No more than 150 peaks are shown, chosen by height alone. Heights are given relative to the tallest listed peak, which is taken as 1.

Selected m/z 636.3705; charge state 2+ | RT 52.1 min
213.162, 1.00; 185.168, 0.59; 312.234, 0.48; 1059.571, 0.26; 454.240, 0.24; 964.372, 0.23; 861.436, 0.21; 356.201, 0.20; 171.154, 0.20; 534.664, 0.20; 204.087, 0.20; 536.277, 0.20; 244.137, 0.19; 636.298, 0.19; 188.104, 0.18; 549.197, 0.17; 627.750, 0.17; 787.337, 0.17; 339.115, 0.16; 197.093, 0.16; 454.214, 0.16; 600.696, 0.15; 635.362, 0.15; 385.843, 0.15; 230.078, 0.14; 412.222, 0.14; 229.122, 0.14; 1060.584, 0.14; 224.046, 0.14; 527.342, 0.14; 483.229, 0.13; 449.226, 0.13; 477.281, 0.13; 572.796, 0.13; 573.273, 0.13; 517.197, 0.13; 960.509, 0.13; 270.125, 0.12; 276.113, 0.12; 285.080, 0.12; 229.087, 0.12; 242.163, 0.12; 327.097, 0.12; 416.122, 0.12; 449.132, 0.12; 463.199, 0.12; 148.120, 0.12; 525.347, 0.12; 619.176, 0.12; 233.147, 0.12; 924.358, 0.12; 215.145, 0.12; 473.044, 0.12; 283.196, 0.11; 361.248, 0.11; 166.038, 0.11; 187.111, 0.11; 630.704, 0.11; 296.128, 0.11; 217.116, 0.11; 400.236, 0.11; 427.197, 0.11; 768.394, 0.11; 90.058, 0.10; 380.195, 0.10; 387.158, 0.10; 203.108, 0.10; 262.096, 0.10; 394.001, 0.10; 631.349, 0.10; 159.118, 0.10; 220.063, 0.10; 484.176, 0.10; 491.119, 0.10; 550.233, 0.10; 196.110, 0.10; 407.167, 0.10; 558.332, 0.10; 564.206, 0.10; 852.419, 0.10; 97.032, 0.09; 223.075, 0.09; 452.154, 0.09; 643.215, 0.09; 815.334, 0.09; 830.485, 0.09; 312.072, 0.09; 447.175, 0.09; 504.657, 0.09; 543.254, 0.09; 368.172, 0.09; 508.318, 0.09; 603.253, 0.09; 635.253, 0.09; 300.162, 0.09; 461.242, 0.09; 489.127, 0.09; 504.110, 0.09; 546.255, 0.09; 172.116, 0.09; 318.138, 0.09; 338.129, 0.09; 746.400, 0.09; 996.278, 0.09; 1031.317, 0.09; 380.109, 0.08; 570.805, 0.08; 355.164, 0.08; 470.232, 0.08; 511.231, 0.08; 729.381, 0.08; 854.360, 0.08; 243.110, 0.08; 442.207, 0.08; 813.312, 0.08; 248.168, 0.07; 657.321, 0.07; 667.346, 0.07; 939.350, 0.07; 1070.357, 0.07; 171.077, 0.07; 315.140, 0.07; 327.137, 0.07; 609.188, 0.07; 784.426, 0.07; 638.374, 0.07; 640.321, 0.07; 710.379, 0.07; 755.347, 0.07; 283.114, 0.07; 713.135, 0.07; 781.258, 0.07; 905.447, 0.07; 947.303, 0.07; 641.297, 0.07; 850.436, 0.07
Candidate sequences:
1. IVVVNQEELTK	99%
Mods: none | Elemental formula: C56H98N14O19 | Theoretical neutral mass: 1270.7133 Da | Precursor mass error: +10.4 ppm | Explained intensity: 20%
Assigned peaks: a2 (185.168); b2 (213.162); y2 (248.168); b3 (312.234); y3 (361.248); internal-QEE (387.158); b5-NH3 (508.318); b5 (525.347); y6-H2O (729.381); y7 (861.436); y8 (960.509); y9 (1059.571); y9 13C (1060.584)

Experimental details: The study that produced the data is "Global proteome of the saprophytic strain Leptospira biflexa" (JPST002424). Sample details: organism: Leptospira biflexa; strain: serovar Patoc strain Patoc 1 (Paris); fraction: gel section 11. The sample was digested using trypsin. Analysis was carried out on Q Exactive.